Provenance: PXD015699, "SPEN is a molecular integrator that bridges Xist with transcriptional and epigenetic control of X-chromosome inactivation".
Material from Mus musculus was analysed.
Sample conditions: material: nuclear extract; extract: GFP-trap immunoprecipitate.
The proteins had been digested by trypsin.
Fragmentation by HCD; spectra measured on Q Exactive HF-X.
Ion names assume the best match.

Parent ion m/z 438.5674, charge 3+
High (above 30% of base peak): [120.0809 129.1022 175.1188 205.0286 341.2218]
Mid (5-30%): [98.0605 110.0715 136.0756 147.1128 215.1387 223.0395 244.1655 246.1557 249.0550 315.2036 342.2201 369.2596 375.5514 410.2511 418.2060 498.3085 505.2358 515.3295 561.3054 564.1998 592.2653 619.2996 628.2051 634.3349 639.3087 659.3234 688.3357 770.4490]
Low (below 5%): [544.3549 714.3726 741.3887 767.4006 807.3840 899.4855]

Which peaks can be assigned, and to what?
129.1022 y1-H2O
147.1128 y1
244.1655 y2
341.2218 y3
369.2596 b3
498.3085 b4
688.3357 y6
741.3887 b6

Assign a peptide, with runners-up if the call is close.
RIVEQDTMPPK [99%]

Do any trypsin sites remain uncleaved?
Yes; the enzyme missed 1, after R1.